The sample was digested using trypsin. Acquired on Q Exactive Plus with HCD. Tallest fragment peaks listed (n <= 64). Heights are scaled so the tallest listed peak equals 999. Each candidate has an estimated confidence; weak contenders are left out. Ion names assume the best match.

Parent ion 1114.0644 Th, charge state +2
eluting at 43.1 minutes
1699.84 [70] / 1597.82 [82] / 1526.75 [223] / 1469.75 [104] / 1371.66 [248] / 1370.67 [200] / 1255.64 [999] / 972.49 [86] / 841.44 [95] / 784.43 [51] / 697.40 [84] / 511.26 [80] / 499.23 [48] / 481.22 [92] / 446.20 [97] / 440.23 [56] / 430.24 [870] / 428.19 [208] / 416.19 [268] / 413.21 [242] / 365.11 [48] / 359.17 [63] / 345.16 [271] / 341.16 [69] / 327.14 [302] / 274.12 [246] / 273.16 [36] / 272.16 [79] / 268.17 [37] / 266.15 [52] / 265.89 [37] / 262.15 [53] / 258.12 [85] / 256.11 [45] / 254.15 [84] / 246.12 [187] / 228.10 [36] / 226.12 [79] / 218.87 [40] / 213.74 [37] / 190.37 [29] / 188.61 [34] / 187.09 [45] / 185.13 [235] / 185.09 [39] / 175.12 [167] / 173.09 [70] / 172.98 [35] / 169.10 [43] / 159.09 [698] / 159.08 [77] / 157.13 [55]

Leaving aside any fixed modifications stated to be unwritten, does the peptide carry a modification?
Modifications to report: none.

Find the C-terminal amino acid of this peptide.
Residue: arginine (R).

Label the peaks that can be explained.
  175.12 y1 +R
  262.15 y2 +S
  430.24 y4 +PA
  697.40 y7 +GPI
  784.43 y8 +S
  841.44 y9 +G
  1370.67 y14
  1469.75 y15 +V
  1526.75 y16 +G
  1597.82 y17 +A
  185.13 b2 +IA
  272.16 b3 +S
  972.49 b10
  1255.64 b13 +PSV
  413.21 y4-NH3
  254.15 b3-H2O
  440.23 b4-H2O
  511.26 b5-H2O
  157.13 a2
  159.08 AS internal
  169.10 PA internal
  173.09 AT internal
  185.09 PS internal
  246.12 SW-CO internal
  256.11 SW-H2O internal
  258.12 WA internal
  268.17 GPI internal
  274.12 SW internal
  327.14 ASW-H2O internal
  341.16 WAT-H2O internal
  345.16 ASW internal
  359.17 WAT internal
  416.19 ASWA internal
  446.20 SWAT internal
  159.09 Imm-W
  1371.66 y14 isotope

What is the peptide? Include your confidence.
IASWATAGVDPSVMGSGPIPASR
Match probability: 99%
Alternative assignments: none close

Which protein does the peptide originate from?
Beta-ketothiolase (LMG27198_11200, A0A9W6GS91, Methylocystis echinoides), residues 275 to 297.

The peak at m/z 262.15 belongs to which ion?
m/z 262.15: y2, the last 2 residues (SR), charge 1+.

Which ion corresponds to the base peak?
That's b13 at m/z 1255.64, in other words the first 13 residues (IASWATAGVDPSV), charge 1+.